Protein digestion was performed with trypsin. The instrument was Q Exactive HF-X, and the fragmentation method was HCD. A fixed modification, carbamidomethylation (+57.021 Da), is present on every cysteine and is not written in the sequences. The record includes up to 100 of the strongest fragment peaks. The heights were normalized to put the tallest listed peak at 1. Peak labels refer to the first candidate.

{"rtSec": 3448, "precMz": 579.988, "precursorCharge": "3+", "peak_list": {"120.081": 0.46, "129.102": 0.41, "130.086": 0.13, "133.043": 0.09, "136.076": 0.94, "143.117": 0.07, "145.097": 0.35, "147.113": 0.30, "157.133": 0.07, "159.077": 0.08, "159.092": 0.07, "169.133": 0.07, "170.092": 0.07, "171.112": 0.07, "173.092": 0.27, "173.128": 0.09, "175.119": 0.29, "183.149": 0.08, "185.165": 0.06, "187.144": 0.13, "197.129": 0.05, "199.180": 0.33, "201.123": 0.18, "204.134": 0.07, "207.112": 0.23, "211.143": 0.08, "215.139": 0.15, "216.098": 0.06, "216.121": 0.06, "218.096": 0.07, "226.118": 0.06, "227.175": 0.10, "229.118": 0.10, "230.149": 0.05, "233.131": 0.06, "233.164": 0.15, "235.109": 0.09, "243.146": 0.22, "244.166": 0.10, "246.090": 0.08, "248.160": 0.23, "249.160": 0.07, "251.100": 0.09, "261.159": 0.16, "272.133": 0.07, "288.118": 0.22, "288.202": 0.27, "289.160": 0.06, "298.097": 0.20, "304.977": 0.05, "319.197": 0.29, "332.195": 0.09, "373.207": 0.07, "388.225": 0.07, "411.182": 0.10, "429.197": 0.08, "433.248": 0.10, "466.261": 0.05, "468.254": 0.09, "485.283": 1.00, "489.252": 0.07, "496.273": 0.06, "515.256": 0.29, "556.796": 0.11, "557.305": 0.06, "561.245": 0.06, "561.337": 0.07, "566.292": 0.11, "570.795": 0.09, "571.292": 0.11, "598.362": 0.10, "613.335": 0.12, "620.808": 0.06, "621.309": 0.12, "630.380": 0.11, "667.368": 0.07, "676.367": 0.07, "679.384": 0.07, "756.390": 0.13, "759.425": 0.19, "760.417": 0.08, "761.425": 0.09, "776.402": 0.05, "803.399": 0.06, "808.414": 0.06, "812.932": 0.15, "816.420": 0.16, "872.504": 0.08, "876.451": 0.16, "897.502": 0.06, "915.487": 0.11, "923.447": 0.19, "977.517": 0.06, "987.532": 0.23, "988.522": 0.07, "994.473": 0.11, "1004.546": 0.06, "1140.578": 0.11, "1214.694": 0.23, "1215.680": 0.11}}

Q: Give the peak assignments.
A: Imm-C(cam) (133.043) | Imm-Y (136.076) | y1 (175.119) | a2 (199.180) | b2 (227.175) | y4^2+ (243.146) | y2-NH3 (272.133) | y2 (289.160) | y3 (388.225) | int(LCH) (411.182) | y4-NH3 (468.254) | y4 (485.283) | b9^2+ (570.795) | b9^2+ M+1 (571.292) | y5 (598.362) | b5 (621.309) | y11-H2O^2+ (667.368) | y11^2+ (676.367) | y12^2+ (756.390) | y6 (761.425) | y13^2+ (812.932) | y7 (876.451) | b8 (977.517) | y8-NH3 (987.532) | y8 (1004.546) | b9 (1140.578) | y10 (1214.694)

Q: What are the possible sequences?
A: ILCHPLKDYLPVNR
Confidence in the match: 99%